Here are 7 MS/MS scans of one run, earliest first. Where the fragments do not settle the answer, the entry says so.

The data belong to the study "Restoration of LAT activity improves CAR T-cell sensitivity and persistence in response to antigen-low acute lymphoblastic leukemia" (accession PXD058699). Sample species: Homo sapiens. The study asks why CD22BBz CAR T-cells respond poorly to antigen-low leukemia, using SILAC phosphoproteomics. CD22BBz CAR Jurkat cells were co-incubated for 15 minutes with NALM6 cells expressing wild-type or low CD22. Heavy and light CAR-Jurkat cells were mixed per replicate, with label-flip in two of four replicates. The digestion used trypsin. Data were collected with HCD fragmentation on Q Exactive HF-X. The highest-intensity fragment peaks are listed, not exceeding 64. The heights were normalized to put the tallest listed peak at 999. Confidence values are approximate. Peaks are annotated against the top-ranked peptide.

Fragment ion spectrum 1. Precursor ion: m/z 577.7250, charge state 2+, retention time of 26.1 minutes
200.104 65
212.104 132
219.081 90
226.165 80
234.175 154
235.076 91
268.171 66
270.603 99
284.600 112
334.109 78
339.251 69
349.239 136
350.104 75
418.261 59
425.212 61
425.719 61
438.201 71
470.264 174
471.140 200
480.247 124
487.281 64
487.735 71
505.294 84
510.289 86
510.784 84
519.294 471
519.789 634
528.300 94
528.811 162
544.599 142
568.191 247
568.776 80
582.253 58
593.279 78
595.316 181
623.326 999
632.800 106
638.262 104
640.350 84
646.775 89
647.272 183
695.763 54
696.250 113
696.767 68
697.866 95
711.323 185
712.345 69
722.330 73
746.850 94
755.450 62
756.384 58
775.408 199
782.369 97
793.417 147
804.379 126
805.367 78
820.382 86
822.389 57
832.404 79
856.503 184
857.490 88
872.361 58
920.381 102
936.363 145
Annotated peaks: 234.18 = y2-H2O+; 235.08 = b2+; 349.24 = y3+; 350.10 = b3+; 418.26 = y4-H3PO4+; 505.29 = y5-H3PO4+; 822.39 = y8-H3PO4+; 920.38 = y8+
Assignment: SM(ox)DAMSS(ph)PTK(+4) [0.40]; else SMDAM(ox)S(ph)SPTK(+4) [0.05]
Same sequence; the site is what is uncertain.

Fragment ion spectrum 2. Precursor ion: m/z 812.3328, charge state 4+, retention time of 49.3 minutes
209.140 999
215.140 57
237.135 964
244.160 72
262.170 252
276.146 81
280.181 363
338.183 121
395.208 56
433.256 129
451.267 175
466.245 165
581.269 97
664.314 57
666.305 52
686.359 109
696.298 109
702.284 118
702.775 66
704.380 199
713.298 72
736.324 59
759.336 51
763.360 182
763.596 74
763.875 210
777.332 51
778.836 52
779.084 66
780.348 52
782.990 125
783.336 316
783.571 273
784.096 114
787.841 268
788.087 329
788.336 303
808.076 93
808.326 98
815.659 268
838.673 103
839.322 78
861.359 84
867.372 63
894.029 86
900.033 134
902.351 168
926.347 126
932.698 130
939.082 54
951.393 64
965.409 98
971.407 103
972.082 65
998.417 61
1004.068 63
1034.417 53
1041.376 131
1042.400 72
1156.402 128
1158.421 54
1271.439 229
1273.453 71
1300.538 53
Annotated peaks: 209.14 = a2+; 215.14 = int. TL; 237.14 = b2+; 262.17 = y2-H2O+; 280.18 = y2+; 338.18 = b3+; 395.21 = y3+; 433.26 = b4-H2O+; 451.27 = b4+; 466.25 = y4+; 581.27 = y5+; 696.30 = y6+; 702.28 = y12++; 704.38 = b7-H3PO4+; 713.30 = b12-H2O++; 787.84 = p-H3PO4++++; 788.09 = p-H3PO4++++ iso1; 788.34 = p-H3PO4++++ iso2; 808.08 = p-NH3++++; 808.33 = p-NH3++++ iso1; 815.66 = y21+++; 902.35 = y16++; 926.35 = y8+; 932.70 = y24+++; 1004.07 = y26+++; 1041.38 = y9+; 1156.40 = y10+; 1271.44 = y11+
Assignment: HVTLPSS(ph)PR(+6)SNT(ph)PMGDK(+4)DDDDDDDADEK(+4) [0.60]; else HVTLPSS(ph)PR(+6)S(ph)NTPMGDK(+4)DDDDDDDADEK(+4) [0.20]; else HVTLPS(ph)SPR(+6)SNT(ph)PMGDK(+4)DDDDDDDADEK(+4) [0.10]; else HVTLPSSPR(+6)S(ph)NT(ph)PMGDK(+4)DDDDDDDADEK(+4) [0.05]
Same sequence; the site is what is uncertain.

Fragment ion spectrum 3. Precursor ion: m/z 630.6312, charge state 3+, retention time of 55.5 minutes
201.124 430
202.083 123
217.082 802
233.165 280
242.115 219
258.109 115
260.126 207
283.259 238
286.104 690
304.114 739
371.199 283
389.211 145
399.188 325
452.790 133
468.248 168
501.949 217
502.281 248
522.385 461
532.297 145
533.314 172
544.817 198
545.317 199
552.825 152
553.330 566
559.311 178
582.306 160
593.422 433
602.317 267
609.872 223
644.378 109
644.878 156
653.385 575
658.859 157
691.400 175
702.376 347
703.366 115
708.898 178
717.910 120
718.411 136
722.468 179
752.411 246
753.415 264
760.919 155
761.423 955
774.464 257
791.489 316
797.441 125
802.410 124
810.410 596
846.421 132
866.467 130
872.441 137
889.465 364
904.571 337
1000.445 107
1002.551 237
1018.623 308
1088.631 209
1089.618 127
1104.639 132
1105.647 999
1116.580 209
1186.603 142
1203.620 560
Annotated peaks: 242.12 = b3-H2O+; 258.11 = int. EAG; 260.13 = b3+; 283.26 = y2+; 286.10 = int. SES-H2O; 304.11 = int. SES; 522.39 = y5-H3PO4+; 593.42 = y6-H3PO4+; 602.32 = y11-H3PO4++; 658.86 = y12-H3PO4++; 691.40 = y6+; 702.38 = y13-H3PO4++; 722.47 = y7-H3PO4+; 810.41 = y15-H3PO4++; 889.47 = y8-H3PO4+; 1002.55 = y9-H3PO4+; 1116.58 = y10-H3PO4+; 1203.62 = y11-H3PO4+
Assignment: TASESISNLS(ph)EAGS(ph)IK(+4)K(+4) [0.98]
Chemical formula: C71H118[2H]8N20O35P2; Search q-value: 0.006; Stretches of unproven order: T1-S3, E4-E11, A12-I15

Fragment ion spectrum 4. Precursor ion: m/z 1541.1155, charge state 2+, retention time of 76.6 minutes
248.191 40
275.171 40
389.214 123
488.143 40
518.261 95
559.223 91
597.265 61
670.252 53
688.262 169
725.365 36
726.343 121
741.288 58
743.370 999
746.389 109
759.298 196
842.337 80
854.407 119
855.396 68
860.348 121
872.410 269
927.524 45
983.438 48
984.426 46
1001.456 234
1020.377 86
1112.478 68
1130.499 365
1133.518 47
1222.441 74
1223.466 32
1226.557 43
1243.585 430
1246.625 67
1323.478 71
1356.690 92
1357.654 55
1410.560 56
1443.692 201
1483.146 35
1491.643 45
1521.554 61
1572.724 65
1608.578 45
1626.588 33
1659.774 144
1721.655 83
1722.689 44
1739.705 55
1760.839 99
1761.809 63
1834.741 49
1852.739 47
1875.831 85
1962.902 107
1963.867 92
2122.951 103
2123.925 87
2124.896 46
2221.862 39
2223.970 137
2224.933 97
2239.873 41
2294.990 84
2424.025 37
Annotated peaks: 275.17 = y2+; 389.21 = y3+; 518.26 = y4+; 559.22 = b5-H3PO4+; 597.27 = int. PQENQ; 688.26 = b6-H3PO4+; 725.37 = y6-H2O+; 726.34 = y6-NH3+; 743.37 = y6+; 759.30 = b7-H3PO4+; 854.41 = y7-H2O+; 855.40 = y7-NH3+; 860.35 = b8-H3PO4+; 872.41 = y7+; 983.44 = y8-H2O+; 984.43 = y8-NH3+; 1001.46 = y8+; 1020.38 = b9-H3PO4+; 1112.48 = y19++; 1130.50 = y9+; 1222.44 = b11-H3PO4+; 1226.56 = y10-NH3+; 1243.59 = y10+; 1323.48 = b12-H3PO4+; 1356.69 = y11+; 1443.69 = y12+; 1491.64 = p-H3PO4++; 1572.72 = y13+; 1626.59 = b15-H3PO4+; 1659.77 = y14+; 1739.71 = b16-H3PO4+; 1760.84 = y15+; 1852.74 = b17-H3PO4+; 1875.83 = y16+; 1962.90 = y17+; 2223.97 = y19+; 2239.87 = b20-H3PO4+; 2294.99 = y20+; 2424.03 = y21+
Assignment: SIS(ph)C(cam)EEATC(cam)SDTSESILEEEPQENQK isolated at M+1 [0.55]; else S(ph)ISC(cam)EEATC(cam)SDTSESILEEEPQENQK isolated at M+1 [0.45]
Same sequence; the site is what is uncertain.

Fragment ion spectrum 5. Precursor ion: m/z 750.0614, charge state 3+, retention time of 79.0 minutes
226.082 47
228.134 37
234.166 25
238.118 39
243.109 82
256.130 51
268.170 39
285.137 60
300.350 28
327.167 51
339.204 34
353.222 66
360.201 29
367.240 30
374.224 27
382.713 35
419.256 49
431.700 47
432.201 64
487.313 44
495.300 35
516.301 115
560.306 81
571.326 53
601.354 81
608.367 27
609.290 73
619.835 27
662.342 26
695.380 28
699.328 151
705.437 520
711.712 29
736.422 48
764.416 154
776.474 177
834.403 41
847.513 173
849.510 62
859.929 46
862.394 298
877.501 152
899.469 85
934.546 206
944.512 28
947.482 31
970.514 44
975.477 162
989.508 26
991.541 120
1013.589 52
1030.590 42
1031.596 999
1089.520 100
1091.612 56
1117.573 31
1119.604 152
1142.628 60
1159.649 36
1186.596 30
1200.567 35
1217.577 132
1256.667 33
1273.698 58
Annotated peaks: 228.13 = int. LN; 234.17 = b2+; 238.12 = int. PSA-H2O; 243.11 = int. NQ; 256.13 = int. PSA; 268.17 = y2+; 327.17 = int. PSAA; 339.20 = int. PLQ; 353.22 = y6++; 367.24 = y3+; 374.22 = b4-H3PO4+; 382.71 = b7-H3PO4++; 431.70 = b7++; 487.31 = b5-H3PO4+; 495.30 = y4+; 516.30 = y10++; 560.31 = b10-H3PO4++; 571.33 = y11-H2O++; 601.35 = b6-H3PO4+; 609.29 = b10++; 699.33 = b6+; 705.44 = y6+; 764.42 = b7-H3PO4+; 776.47 = y7+; 834.40 = a7+; 847.51 = y8+; 862.39 = b7+; 877.50 = b8-H3PO4+; 934.55 = y9+; 947.48 = a8+; 975.48 = b8+; 991.54 = b9-H3PO4+; 1013.59 = y10-H2O+; 1031.60 = y10+; 1089.52 = b9+; 1119.60 = b10-H3PO4+; 1142.63 = y11-NH3+; 1159.65 = y11+; 1217.58 = b10+; 1256.67 = y12-NH3+; 1273.70 = y12+
Assignment: R(+6)AAS(ph)LNYLNQPSAAPLQVSR(+6) [0.99]
Chemical formula: C81[13C]12H155N30O32P; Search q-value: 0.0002; Stretches of unproven order: R1-A2, A3-N6, P15-L16, S19-R20

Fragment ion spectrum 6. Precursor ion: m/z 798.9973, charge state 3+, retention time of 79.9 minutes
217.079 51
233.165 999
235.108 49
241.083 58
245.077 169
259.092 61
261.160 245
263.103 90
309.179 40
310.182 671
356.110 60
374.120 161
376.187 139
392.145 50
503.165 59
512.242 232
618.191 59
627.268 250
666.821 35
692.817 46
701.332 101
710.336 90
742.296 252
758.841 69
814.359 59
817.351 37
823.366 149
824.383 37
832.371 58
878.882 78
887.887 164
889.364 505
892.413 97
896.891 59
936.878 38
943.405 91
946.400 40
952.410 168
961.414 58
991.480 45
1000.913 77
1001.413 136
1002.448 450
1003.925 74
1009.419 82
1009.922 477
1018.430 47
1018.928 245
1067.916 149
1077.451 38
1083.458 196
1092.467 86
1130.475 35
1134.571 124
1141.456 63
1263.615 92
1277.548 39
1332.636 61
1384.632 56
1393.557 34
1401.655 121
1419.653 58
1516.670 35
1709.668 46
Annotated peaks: 233.17 = a2+; 235.11 = int. FD-CO; 241.08 = int. EE-H2O; 245.08 = int. DE; 259.09 = int. EE; 261.16 = b2+; 263.10 = int. FD; 310.18 = y2+; 356.11 = int. DEE-H2O; 374.12 = int. DEE; 376.19 = b3+; 392.15 = int. FDE; 503.17 = int. DEEE; 512.24 = y4+; 627.27 = y5+; 666.82 = y11-H3PO4++; 710.34 = y12-H3PO4++; 742.30 = y6+; 832.37 = y14-H3PO4++; 889.36 = y7+; 896.89 = y15-H3PO4++; 936.88 = y15-H2O++; 961.41 = y16-H3PO4++; 1002.45 = y8+; 1018.93 = y17-H3PO4++; 1067.92 = y17++; 1092.47 = y18-H3PO4++; 1134.57 = y9+; 1141.46 = y18++; 1263.62 = y10+; 1332.64 = y11-H3PO4+; 1419.65 = y12-H3PO4+
Assignment: LFDEEEDSS(ph)EK(+4)LFDDSDER(+6) [0.95]
Chemical formula: C90[13C]6H138[2H]4N23O46P; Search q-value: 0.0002; Stretches of unproven order: E4-S9, S16-D17, E18-R19

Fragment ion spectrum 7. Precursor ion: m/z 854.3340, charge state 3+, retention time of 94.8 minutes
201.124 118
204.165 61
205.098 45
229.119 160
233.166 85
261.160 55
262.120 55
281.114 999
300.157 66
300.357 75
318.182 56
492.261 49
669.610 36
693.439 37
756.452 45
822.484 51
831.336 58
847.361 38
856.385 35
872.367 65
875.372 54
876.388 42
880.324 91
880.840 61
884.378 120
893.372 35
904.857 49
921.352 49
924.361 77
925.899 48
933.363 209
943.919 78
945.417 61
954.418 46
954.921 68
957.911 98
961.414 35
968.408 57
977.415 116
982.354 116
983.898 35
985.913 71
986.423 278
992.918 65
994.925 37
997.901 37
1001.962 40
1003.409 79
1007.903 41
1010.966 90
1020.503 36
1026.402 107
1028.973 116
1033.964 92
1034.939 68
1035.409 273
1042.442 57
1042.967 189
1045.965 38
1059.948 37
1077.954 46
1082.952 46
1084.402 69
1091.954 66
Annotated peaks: 201.12 = a2+; 204.17 = int. AK(+4); 205.10 = int. GF; 229.12 = b2+; 233.17 = int. LF-CO; 261.16 = int. LF; 262.12 = int. GFG; 281.11 = y2+; 300.16 = b3+; 318.18 = int. FGL; 693.44 = b6+; 822.48 = b7+; 831.34 = b14-H3PO4++; 880.32 = b14++; 904.86 = b15-H3PO4++; 933.36 = b16-H3PO4++; 968.41 = y9-CH4SO+; 982.35 = b16++; 1035.41 = b18-H3PO4++; 1084.40 = b18++; 1091.95 = b19-H3PO4++
Assignment: VEAK(+4)K(+4)EES(ph)EES(ph)DDDM(ox)GFGLFD [0.90]
Chemical formula: C100H143[2H]8N23O49P2S; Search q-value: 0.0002; Stretches of unproven order: V1-E2, K4-E6, S8-D14, M15-G16, F17-G18, F20-D21